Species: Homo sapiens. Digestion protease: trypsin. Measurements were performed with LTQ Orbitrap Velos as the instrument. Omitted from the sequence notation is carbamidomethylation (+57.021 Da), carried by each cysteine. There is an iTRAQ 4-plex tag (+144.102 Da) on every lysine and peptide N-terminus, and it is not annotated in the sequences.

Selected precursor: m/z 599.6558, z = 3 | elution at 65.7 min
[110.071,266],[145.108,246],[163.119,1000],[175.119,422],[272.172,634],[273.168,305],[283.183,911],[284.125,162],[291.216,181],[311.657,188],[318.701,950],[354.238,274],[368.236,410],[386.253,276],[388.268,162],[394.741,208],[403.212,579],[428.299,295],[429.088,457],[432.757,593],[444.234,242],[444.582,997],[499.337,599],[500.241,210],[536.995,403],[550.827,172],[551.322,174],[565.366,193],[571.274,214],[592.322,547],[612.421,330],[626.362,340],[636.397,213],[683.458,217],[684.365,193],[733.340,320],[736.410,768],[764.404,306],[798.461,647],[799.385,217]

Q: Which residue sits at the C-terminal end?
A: Residue: arginine (R).

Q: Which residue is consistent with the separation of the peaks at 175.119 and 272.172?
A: The observed gap, 97.053, agrees with the residue mass of proline (P), 97.053.

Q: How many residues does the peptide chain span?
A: Peptide length = 15 residues.

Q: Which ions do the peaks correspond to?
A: {"y1": 175.119, "y2": 272.172, "b3": 428.299, "b4^2": 283.183, "b5": 636.397, "b5^2": 318.701, "b6^2": 368.236, "b7^2": 432.757, "y7-H3PO4": 736.410, "Imm-H": 110.071, "whole tag": 145.108}

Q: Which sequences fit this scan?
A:
1) IVAHAVEVPAVQS(+79.97)PR	confident

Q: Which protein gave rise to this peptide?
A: Sororin (CDCA5, Q96FF9), residues 63 to 77.